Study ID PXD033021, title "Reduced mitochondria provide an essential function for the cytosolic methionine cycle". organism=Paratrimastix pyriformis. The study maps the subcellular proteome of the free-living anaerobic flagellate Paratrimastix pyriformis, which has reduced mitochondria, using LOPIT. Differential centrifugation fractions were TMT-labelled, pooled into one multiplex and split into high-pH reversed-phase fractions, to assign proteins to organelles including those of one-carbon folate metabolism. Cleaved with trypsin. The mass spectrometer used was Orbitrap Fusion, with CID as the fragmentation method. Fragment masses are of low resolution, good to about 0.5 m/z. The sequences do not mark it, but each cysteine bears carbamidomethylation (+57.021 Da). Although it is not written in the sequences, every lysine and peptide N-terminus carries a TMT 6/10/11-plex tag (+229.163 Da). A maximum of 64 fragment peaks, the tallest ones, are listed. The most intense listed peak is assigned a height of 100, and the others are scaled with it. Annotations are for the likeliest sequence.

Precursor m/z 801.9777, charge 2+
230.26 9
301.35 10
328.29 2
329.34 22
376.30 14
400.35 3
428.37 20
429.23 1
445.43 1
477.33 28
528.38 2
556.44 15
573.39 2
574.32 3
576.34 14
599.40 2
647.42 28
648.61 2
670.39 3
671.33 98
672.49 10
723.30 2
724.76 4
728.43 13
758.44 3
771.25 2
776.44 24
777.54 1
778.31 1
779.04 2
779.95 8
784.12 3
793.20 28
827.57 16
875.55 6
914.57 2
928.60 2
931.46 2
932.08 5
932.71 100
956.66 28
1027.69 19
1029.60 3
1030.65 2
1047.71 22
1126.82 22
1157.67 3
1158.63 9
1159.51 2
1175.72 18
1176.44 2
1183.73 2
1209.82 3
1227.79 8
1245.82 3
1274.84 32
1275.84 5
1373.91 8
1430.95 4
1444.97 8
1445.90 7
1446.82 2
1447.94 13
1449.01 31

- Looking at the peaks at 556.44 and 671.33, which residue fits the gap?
  Measured gap 114.89 versus residue mass 115.03: a match to aspartate (D).

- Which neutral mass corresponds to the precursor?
  1601.941 Da, which is the difference m/z − 1.00728 multiplied by 2.

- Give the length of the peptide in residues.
  Its length is 11 residues.

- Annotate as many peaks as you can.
  m/z 376.30: y1
m/z 477.33: y2
m/z 576.34: y3
m/z 647.42: y4
m/z 776.44: y5
m/z 875.55: y6
m/z 932.71: y7
m/z 1047.71: y8
m/z 1175.72: y9
m/z 1274.84: y10
m/z 329.34: b1
m/z 428.37: b2
m/z 556.44: b3
m/z 671.33: b4
m/z 728.43: b5
m/z 827.57: b6
m/z 956.66: b7
m/z 1027.69: b8
m/z 1126.82: b9
m/z 1227.79: b10
m/z 758.44: y5-18
m/z 1029.60: y8-18
m/z 1157.67: y9-18
m/z 1158.63: y9-17
m/z 1209.82: b10-18
m/z 301.35: a1
m/z 400.35: a2
m/z 528.38: a3
m/z 793.20: precursor-18^2+
m/z 429.23: b2 13C
m/z 648.61: y4 13C
m/z 672.49: b4 13C
m/z 777.54: y5 13C
m/z 1159.51: y9-17 13C
m/z 1275.84: y10 13C

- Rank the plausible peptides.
  VVQDGVEAVTK
Match confidence: secure, 99%

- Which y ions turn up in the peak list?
  y1, y2, y3, y4, y5, y6, y7, y8, y9 and y10.

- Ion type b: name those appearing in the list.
  b1, b2, b3, b4, b5, b6, b7, b8, b9 and b10.

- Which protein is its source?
  60S ribosomal protein L4-B (PAPYR_3199, A0ABQ8UQ40), residues 739 to 749.